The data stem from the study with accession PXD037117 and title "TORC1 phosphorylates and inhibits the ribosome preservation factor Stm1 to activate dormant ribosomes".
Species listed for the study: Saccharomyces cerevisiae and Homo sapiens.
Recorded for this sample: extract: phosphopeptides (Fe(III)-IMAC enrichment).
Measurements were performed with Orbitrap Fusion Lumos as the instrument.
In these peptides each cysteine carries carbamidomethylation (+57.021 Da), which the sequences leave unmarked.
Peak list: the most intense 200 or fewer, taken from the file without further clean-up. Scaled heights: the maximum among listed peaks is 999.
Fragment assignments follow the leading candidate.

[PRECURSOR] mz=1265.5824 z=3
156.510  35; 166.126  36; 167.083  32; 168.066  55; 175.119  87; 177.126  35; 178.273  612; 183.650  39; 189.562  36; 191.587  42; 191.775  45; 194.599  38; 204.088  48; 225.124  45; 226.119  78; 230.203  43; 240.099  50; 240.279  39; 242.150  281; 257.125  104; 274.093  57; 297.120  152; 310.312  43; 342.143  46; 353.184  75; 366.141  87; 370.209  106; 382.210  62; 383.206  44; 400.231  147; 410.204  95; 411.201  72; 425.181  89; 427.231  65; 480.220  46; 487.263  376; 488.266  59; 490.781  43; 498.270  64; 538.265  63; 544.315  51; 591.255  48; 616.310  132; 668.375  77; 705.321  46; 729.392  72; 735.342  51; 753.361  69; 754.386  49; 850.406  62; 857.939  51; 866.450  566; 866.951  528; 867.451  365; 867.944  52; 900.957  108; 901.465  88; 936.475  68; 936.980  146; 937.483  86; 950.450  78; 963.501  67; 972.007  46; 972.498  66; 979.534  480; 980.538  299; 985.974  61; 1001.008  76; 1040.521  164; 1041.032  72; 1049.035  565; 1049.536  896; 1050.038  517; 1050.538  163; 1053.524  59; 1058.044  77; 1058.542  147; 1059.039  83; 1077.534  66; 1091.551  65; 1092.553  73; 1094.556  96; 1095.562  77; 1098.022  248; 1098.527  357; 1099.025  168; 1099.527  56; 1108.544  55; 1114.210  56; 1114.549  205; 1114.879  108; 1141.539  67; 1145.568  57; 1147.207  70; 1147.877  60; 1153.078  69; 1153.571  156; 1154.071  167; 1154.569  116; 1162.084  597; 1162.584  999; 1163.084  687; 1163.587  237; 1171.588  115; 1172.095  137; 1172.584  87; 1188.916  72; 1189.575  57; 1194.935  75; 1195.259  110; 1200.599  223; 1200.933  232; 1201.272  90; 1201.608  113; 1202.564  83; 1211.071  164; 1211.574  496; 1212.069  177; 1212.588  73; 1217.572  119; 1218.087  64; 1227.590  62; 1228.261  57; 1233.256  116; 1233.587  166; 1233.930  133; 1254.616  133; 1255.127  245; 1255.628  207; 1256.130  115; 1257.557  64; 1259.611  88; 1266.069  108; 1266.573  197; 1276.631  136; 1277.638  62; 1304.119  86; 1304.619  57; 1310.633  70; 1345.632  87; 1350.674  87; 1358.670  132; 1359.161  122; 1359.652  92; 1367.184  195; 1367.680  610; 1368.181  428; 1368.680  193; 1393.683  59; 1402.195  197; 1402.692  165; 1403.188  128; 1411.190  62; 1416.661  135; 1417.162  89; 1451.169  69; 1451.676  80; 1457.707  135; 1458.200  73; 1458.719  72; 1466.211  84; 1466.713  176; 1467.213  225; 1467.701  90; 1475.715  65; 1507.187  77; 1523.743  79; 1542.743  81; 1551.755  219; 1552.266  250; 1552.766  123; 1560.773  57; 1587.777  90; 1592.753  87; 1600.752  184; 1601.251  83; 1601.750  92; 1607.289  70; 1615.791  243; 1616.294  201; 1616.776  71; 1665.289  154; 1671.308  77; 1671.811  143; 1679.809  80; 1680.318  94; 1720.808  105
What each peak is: y_1 +R = 175.119, y_3 +PQ = 400.231, y_4 +S = 487.263, y_5 +E = 616.310, y_6 +L = 729.392, y_7 +H = 866.450, y_8 +L = 979.534, y_9 +D = 1094.556, y_11 +QQ = 1350.674, y_19++ = 1098.022, y_21++ +PE = 1211.071, b_2 +LQ = 242.150, b_3 +Q = 370.209, b_4 +G = 427.231, b_5 +A = 498.270, b_7 +GL = 668.375, y_3-NH3 = 383.206, y_9-NH3 = 1077.534, y_14-NH3++ = 857.939, y_15-H3PO4++ = 900.957, y_16-H3PO4++ = 936.475, y_19-H3PO4++ = 1049.035, y_21-H3PO4++ = 1162.084, y_21-NH3++ = 1202.564, y_23-H3PO4++ = 1254.616, y_25-H3PO4++ = 1367.184, b_2-NH3 = 225.124, b_3-NH3 = 353.184, b_4-NH3 = 410.204, b_6-NH3 = 538.265, b_11-H3PO4 = 1091.551, b_13-H3PO4 = 1276.631, internal-PQ = 226.119, internal-QQ = 257.125, internal-PQGQ = 411.201, internal-PQRQQD = 753.361, y_4 13C = 488.266, y_7 13C = 867.451, y_15-H3PO4++ 13C = 901.465, y_16-H3PO4++ 13C = 936.980, y_16-H3PO4++ 13C2 = 937.483, y_8 13C = 980.538, y_19-H3PO4++ 13C = 1049.536, y_19-H3PO4++ 13C2 = 1050.038, y_19-H3PO4++ 13C3 = 1050.538, b_11-H3PO4 13C = 1092.553, y_9 13C = 1095.562, y_19++ 13C = 1098.527, y_19++ 13C2 = 1099.025, y_19++ 13C3 = 1099.527, y_21-H3PO4++ 13C = 1162.584, y_21-H3PO4++ 13C2 = 1163.084, y_21-H3PO4++ 13C3 = 1163.587, y_23-H3PO4++ 13C = 1255.127, y_23-H3PO4++ 13C2 = 1255.628, y_23-H3PO4++ 13C3 = 1256.130, b_13-H3PO4 13C = 1277.638, y_25-H3PO4++ 13C = 1367.680, y_25-H3PO4++ 13C2 = 1368.181, y_25-H3PO4++ 13C3 = 1368.680
Peptide call: LQQGAGLES[Phospho]PQGQPEPGAAS[Phospho]PQRQQDLHLESPQR
Conf.: 0.99
Other possibilities: none found
Molecular formula: C152H246N50O60P2
Precursor error: +1.1 ppm
Explained intensity: 49%
Bond coverage: 16 of 33
Neutral mass: 3793.725 Da
Order not shown by the fragments: L1-Q2, G6-L7, E8-Q13, P14-E15, P16-R23, P32-Q33